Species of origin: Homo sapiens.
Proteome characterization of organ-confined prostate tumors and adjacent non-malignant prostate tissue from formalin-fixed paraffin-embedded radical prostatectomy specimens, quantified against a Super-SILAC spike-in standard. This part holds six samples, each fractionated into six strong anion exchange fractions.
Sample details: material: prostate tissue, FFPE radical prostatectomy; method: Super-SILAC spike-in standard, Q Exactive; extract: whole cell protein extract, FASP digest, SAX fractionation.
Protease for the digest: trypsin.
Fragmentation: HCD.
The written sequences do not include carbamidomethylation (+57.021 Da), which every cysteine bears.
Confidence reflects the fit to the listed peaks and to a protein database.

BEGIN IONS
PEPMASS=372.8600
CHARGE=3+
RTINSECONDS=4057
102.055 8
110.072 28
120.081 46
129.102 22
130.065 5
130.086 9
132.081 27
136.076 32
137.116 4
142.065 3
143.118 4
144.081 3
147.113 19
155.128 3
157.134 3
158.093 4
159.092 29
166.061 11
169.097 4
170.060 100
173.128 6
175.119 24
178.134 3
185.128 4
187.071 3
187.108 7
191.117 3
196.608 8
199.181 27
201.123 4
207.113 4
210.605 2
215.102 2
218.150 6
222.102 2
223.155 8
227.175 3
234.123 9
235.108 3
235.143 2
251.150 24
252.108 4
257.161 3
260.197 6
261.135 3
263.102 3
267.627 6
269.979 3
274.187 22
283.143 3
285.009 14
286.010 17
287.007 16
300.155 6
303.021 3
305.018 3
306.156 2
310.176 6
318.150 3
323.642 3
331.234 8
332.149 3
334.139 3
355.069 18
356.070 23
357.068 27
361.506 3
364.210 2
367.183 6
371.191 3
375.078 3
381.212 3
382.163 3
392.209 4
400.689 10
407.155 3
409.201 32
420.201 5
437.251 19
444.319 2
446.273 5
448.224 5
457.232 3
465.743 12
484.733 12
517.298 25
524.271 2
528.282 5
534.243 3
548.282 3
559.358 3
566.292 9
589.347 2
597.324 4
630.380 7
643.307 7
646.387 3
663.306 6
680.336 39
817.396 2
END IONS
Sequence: WLHNEYVR (good, 90%)
Molecular formula: C52H73N15O13
Calculated monoisotopic mass: 1115.5512 Da
Matched intensity: 31%
Bond coverage: 7 of 7
From protein: Protein unc-13 homolog B (UNC13B, O14795)
Position in protein: 1042-1049
Neutral mass: 1115.558 Da
Residues whose order the peaks leave open: none
Assignments:
ion	m/z
immonium E	102.055
immonium H	110.072
immonium Y	136.076
y_1-NH3	158.093
immonium W	159.092
y_1	175.119
y_2-NH3	257.161
b_4-NH3++	267.627
y_2	274.187
b_5-NH3++	332.149
parent-NH3+++	367.183
y_6-NH3++	400.689
internal-NEY	407.155
y_6++	409.201
y_3	437.251
y_7-NH3++	457.232
y_7++	465.743
b_4-NH3	534.243
y_4-H2O	548.282
y_4	566.292
y_5-NH3	663.306
y_5	680.336
y_6	817.396